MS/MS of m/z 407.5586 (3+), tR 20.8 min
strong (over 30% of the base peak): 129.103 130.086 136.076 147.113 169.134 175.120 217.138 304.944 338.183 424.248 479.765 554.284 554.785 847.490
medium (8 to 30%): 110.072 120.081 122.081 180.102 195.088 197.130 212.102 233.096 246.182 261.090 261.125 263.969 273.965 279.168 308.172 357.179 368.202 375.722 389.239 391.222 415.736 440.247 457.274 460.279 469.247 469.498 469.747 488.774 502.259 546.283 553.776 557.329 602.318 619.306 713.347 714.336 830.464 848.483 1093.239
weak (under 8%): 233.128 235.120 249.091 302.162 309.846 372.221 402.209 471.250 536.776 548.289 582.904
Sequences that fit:
1. IMEPHRPNVK, 0.99
Elemental formula: C53H89N17O14S | Calculated mass: 1219.6496 Da | Cleavages seen: 7 of 9 | Residues whose order the peaks leave open: H5-R6, P7-N8
Peak annotations: 110.072 is imm H, 129.103 is y1-H2O, 130.086 is y1-NH3, 147.113 is y1, 217.138 is a2, 246.182 is y2, 368.202 is int(RPN), 375.722 is y6++, 391.222 is int(PHR), 415.736 is y7-NH3++, 424.248 is y7++, 440.247 is y4-NH3, 457.274 is y4, 479.765 is y8-H2O++, 488.774 is y8++, 554.284 is y9++, 554.785 is y9++ isotope, 602.318 is int(PHRPN), 830.464 is y7-NH3, 847.490 is y7

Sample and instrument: This one is from Homo sapiens. Fragmentation by HCD.